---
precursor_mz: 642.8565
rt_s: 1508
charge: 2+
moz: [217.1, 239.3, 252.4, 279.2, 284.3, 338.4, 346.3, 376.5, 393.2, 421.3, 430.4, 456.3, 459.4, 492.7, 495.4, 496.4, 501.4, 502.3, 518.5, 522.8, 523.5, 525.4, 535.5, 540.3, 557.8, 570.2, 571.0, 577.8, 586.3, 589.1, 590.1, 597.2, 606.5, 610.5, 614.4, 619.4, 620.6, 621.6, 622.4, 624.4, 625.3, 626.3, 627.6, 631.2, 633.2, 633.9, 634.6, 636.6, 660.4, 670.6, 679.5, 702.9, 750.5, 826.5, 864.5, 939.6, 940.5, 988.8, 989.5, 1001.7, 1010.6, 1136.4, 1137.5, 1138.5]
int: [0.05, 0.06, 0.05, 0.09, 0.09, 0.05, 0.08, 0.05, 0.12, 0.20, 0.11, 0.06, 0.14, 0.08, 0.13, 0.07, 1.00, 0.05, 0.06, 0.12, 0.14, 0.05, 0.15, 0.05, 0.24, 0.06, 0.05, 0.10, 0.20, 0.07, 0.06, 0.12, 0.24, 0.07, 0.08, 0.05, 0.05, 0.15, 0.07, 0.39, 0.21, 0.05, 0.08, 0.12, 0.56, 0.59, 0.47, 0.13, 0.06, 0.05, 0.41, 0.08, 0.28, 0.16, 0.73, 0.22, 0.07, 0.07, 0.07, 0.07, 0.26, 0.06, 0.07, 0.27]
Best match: LGLHNAGYLAQK
Confidence: 99%
PTMs: none
Calculated monoisotopic mass: 1283.6986 Da
Precursor error: -0.1 ppm
Bond coverage: 10 of 11
Residues the ladder does not order: Q11-K12
Ion assignments: 346.3: y3+, 459.4: y4+, 622.4: y5+, 679.5: y6+, 750.5: y7+, 864.5: y8+, 1001.7: y9+, 501.4: y9++, 557.8: y10++, 586.3: y11++, 284.3: b3+, 421.3: b4+, 535.5: b5+, 606.5: b6+, 826.5: b8+, 939.6: b9+, 1010.6: b10+, 633.9: precursor-H2O++, 940.5: b9+ isotope

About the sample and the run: Conditions of this sample: organism: Glycine max (soybean). Digestion was done with trypsin. Recorded on LTQ Orbitrap. The fragment scans are low resolution (about ±0.5 m/z).